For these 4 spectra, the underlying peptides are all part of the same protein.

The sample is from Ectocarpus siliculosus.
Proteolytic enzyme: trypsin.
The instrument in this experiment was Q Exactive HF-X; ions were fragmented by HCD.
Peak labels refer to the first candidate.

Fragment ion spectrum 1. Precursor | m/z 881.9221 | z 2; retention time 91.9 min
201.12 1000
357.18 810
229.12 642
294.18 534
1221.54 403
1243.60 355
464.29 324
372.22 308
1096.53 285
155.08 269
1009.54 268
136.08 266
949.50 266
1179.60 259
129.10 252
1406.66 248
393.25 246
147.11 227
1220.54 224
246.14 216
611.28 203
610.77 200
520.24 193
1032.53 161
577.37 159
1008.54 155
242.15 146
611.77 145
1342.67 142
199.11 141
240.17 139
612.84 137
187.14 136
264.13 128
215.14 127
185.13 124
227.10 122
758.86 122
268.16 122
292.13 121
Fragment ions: 147.11 -> y(1); 294.18 -> y(2); 393.25 -> y(3); 464.29 -> y(4); 577.37 -> y(5); 949.50 -> y(9); 1096.53 -> y(10); 1243.60 -> y(11); 1406.66 -> y(12); 229.12 -> b(2); 357.18 -> b(3); 520.24 -> b(4); 129.10 -> y(1)-H2O; 1032.53 -> y(10)-CH4SO; 1179.60 -> y(11)-CH4SO; 1342.67 -> y(12)-CH4SO; 758.86 -> y(13)-H2O^2+; 201.12 -> a(2); 185.13 -> int(AL); 242.15 -> int(LQ); 264.13 -> int(QY-CO); 292.13 -> int(QY); 136.08 -> imm(Y)
Candidate peptides:
* DLQYFM(ox)DDAALAVFK 99%

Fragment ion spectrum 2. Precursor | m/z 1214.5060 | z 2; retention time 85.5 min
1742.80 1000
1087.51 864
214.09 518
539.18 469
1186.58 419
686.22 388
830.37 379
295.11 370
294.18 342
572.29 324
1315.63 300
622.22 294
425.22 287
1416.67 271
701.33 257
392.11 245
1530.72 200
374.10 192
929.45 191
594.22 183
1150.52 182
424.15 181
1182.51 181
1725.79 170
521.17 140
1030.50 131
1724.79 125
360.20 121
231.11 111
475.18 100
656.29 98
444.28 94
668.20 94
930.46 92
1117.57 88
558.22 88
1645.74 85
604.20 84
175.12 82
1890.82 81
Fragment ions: 294.18 -> y(2); 425.22 -> y(3); 572.29 -> y(4); 701.33 -> y(5); 830.37 -> y(6); 929.45 -> y(7); 1030.50 -> y(8); 1087.51 -> y(9); 1186.58 -> y(10); 1315.63 -> y(11); 1416.67 -> y(12); 1530.72 -> y(13); 1645.74 -> y(14); 1742.80 -> y(15); 295.11 -> b(2); 424.15 -> b(3); 539.18 -> b(4); 686.22 -> b(5); 1724.79 -> y(15)-H2O; 231.11 -> b(2)-CH4SO; 521.17 -> b(4)-H2O; 622.22 -> b(5)-CH4SO; 668.20 -> b(5)-H2O; 1182.51 -> p-CH4SO^2+; 374.10 -> int(M(ox)ED-H2O); 392.11 -> int(M(ox)ED); 656.29 -> int(PDNTEV); 1725.79 -> y(15)-H2O M+1
Candidate peptides:
* FM(ox)EDM(ox)PDNTEVGTVEEFMFK 99%

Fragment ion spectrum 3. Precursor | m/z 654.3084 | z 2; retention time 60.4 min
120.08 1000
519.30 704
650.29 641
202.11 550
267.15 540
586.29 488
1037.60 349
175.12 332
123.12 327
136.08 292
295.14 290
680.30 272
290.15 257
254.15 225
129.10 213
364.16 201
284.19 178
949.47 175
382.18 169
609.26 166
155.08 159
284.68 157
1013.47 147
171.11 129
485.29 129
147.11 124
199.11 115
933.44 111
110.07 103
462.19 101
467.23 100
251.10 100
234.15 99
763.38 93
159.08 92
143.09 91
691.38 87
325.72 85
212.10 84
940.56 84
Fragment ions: 175.12 -> y(1); 650.29 -> y(6); 763.38 -> y(7); 1013.47 -> y(9); 295.14 -> b(2); 382.18 -> b(3); 586.29 -> y(6)-CH4SO; 949.47 -> y(9)-CH4SO; 364.16 -> b(3)-H2O; 267.15 -> a(2); 120.08 -> imm(F); 136.08 -> imm(Y)
Candidate peptides:
* FFSYIPGM(ox)SSR 99%

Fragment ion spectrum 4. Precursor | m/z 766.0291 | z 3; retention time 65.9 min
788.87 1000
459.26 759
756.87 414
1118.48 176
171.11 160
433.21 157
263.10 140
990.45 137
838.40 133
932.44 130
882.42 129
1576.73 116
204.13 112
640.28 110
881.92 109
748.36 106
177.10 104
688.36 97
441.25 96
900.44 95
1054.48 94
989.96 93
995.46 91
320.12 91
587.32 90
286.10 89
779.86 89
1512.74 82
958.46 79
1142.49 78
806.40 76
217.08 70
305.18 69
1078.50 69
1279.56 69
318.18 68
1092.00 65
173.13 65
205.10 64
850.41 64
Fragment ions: 204.13 -> y(2); 305.18 -> y(3); 459.26 -> y(5); 587.32 -> y(7); 688.36 -> y(8); 995.46 -> y(10); 1142.49 -> y(11); 1279.56 -> y(12); 640.28 -> y(12)^2+; 1576.73 -> y(15); 788.87 -> y(15)^2+; 838.40 -> y(16)^2+; 881.92 -> y(17)^2+; 932.44 -> y(18)^2+; 989.96 -> y(19)^2+; 1092.00 -> y(21)^2+; 171.11 -> b(2); 318.18 -> b(3); 433.21 -> b(4); 441.25 -> y(5)-H2O; 1078.50 -> y(11)-CH4SO; 756.87 -> y(15)-CH4SO^2+; 779.86 -> y(15)-H2O^2+; 806.40 -> y(16)-CH4SO^2+; 900.44 -> y(18)-CH4SO^2+; 1054.48 -> y(20)-H2O^2+; 177.10 -> int(GF-CO); 205.10 -> int(GF); 263.10 -> int(FD); 320.12 -> int(GFD); 882.42 -> y(17)^2+ M+1; 990.45 -> y(19)^2+ M+1
Candidate peptides:
* LGFDTSVPSLHM(ox)C(cam)FTGAPGTGK 99%

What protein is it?
CbbX protein (cbbX, D8LPQ0).

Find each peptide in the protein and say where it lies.
FMEDMPDNTEVGTVEEFMFK (110-129), LGFDTSVPSLHMCFTGAPGTGK (169-190), FFSYIPGMSSR (294-304), DLQYFMDDAALAVFK (329-343).

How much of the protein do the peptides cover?
Covered residues: 68/424 (16%).